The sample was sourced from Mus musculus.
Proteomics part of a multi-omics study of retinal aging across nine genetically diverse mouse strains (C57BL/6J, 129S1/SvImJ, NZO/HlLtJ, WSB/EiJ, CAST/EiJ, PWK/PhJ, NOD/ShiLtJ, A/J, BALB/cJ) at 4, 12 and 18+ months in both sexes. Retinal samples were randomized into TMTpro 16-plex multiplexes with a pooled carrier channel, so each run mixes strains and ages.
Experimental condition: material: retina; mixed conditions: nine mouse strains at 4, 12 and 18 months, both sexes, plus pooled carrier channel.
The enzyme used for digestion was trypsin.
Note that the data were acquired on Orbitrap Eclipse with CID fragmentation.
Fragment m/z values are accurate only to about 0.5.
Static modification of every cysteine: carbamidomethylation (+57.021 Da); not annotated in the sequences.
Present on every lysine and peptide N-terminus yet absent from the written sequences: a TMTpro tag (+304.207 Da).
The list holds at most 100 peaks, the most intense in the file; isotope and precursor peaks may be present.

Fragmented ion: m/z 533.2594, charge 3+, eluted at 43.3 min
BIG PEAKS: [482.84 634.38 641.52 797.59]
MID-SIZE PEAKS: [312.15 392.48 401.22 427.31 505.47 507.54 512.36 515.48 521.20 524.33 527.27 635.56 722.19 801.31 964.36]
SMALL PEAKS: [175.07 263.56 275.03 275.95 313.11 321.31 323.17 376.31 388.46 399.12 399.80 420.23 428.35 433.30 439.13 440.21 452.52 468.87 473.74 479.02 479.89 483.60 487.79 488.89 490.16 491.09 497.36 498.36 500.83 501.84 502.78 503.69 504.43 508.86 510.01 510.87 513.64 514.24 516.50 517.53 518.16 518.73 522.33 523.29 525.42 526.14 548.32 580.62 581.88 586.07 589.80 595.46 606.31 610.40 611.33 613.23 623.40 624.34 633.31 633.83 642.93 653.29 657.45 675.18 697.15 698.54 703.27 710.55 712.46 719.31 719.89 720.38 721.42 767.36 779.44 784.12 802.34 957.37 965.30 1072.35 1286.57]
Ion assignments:
  175.07 y1
  312.15 y2
  427.31 y3
  526.14 y4
  641.52 y5
  321.31 y5++
  801.31 y6
  401.22 y6++
  964.36 y7
  482.84 y7++
  505.47 b2
  634.38 b3
  797.59 b4
  957.37 b5
  1072.35 b6
  1286.57 b8
  712.46 b9++
  779.44 b4-H2O
  527.27 precursor-H2O+++
  428.35 y3 13C
  635.56 b3 13C
  802.34 y6 13C
  965.30 y7 13C
Plausible peptides: {"SIEYCDVDHR": "confident, 99%"}
Formula: C61[13C]7H105N17[15N]2O23S
Calculated monoisotopic mass: 1596.7527 Da
Precursor mass error: +2.3 ppm
Bond coverage: 8 of 9
Source protein: RNA binding motif protein 6 (Rbm6, S4R1W5)
Residues: 403-412
Protein's organism: Mus musculus
Observed mass: 1596.756 Da